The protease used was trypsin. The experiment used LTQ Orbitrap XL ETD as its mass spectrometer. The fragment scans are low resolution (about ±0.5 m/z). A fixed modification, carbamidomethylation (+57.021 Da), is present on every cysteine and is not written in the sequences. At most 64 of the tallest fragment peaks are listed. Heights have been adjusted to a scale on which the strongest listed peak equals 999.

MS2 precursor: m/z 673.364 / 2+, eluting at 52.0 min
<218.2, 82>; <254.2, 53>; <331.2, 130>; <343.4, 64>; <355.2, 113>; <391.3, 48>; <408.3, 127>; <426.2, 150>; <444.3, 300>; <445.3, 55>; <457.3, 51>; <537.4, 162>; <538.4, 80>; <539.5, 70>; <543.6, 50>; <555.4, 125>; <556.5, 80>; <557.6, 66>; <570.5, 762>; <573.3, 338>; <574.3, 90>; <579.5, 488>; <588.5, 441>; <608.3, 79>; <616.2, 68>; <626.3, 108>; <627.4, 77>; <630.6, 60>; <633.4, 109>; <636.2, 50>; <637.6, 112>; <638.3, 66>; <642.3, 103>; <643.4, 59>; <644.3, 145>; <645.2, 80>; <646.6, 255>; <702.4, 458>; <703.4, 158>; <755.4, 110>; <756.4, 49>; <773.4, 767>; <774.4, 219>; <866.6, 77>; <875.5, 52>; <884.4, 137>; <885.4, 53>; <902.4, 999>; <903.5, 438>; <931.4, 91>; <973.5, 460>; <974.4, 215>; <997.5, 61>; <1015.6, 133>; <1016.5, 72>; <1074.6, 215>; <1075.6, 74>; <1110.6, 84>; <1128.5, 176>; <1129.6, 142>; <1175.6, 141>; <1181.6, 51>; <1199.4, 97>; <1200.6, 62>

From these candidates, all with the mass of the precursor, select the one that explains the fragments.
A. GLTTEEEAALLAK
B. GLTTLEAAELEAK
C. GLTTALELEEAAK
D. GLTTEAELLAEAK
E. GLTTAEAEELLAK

The answer is GLTTAEAEELLAK, option E. Match counts for b and y ions: 13 for A, 9 for B, 12 for C, 13 for D and 17 for E.

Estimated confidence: 99%
Assigned peaks:
ion	m/z
y8 or b9	902.4
y7	773.4
y11-H2O^2	579.5
y9	973.5
y6	702.4
y11^2	588.5
b6 or y5	573.3
y4	444.3
y7 iso1	774.4
y9 iso1	974.4
y10	1074.6
b11	1128.5
y6 iso1	703.4
b5-H2O	426.2
b7	644.3
b11 iso1	1129.6
y11	1175.6
b9-H2O	884.4
b10	1015.6
y3	331.2
y5-H2O	555.4
b4-H2O	355.2
b8-H2O or y7-H2O	755.4
b7-H2O	626.3
b11-H2O	1110.6
y2	218.2
b7 iso1	645.2
y10 iso1	1075.6
b10 iso1	1016.5
a7	616.2
b10-H2O	997.5
y4 iso1	445.3
b3-H2O	254.2
b12-H2O	1181.6